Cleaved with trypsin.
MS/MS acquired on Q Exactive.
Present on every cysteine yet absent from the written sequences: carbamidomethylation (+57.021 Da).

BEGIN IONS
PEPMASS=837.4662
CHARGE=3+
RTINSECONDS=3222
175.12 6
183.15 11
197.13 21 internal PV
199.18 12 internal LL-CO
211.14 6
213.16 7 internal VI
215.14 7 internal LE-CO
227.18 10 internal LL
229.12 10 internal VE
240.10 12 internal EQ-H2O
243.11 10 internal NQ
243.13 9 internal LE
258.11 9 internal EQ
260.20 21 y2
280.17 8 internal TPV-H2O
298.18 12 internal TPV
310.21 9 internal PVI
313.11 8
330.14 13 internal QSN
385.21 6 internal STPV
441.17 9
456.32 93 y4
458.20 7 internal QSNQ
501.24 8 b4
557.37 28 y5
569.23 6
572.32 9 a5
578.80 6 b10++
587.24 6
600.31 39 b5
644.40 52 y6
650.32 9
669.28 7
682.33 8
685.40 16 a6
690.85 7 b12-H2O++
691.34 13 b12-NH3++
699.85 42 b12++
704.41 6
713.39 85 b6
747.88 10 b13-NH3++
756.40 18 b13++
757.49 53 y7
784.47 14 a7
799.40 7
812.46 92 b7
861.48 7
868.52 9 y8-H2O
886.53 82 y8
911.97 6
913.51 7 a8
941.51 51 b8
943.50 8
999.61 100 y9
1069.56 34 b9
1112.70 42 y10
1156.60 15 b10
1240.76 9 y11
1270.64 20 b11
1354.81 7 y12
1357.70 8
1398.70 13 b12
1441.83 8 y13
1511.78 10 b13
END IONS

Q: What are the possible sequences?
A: {"TRDQVIVEQSNQLLELSTPVIK": 0.99}

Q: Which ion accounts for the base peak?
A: m/z 999.61 is assigned as y9, that is, the last 9 residues (LELSTPVIK), charge 1+.